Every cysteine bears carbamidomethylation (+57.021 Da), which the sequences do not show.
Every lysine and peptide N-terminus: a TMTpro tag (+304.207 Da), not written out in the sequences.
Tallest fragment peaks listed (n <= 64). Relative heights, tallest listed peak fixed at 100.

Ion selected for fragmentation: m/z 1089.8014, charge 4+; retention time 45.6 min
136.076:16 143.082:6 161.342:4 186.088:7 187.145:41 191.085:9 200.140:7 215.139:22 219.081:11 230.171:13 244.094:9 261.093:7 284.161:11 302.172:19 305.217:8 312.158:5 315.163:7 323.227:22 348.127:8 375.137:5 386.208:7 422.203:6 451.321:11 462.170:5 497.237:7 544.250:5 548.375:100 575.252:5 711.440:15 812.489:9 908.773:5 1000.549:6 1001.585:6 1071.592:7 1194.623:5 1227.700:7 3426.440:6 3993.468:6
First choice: TLSMENIQSLNAAYATSGPMYLSDHEGVASTTYPK [60%]; alternatively something else [40%]
Precursor neutral mass: 4355.176 Da
Fragment annotation:
y1	451.321
y2	548.375
y3	711.440
y4	812.489
y7	1071.592
y9	1227.700
int MEN	375.137
int SLNA	386.208
int SMEN	462.170
Y immonium	136.076
whole tag	305.217

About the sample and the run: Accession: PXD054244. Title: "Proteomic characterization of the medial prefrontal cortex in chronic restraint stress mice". Material from Mus musculus was analysed. Conditions of this sample: material: medial prefrontal cortex. Protein digestion was performed with trypsin. The instrument in this experiment was Orbitrap Fusion Lumos.